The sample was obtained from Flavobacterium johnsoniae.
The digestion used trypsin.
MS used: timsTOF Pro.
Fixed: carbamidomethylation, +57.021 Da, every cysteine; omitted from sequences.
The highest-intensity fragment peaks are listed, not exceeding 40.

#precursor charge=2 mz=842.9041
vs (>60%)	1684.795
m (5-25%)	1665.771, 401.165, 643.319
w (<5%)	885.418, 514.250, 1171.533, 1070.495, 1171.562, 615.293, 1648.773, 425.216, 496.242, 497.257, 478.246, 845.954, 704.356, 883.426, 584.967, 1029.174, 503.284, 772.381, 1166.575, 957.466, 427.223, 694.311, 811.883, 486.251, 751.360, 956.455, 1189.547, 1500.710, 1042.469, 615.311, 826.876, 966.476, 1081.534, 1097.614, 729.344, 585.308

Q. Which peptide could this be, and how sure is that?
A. PSTDLTNANQFAYSR
Match confidence: secure

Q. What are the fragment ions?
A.
* 401.165 = b_4
* 425.216 = y_3
* 478.246 = y_4-H2O
* 486.251 = a_5
* 496.242 = y_4
* 514.250 = b_5
* 615.293 = b_6
* 643.319 = y_5
* 729.344 = b_7
* 885.418 = y_7
* 956.455 = y_8
* 957.466 = y_8 isotope
* 1042.469 = b_10
* 1070.495 = y_9
* 1171.533 = b_11-H2O
* 1171.562 = y_10
* 1189.547 = b_11
* 1500.710 = y_13
* 1684.795 = prec

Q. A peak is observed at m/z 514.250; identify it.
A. At m/z 514.250: b_5, corresponding to the first 5 residues (PSTDL), charge 1+.

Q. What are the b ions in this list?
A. b4, b5, b6, b7, b10 and b11.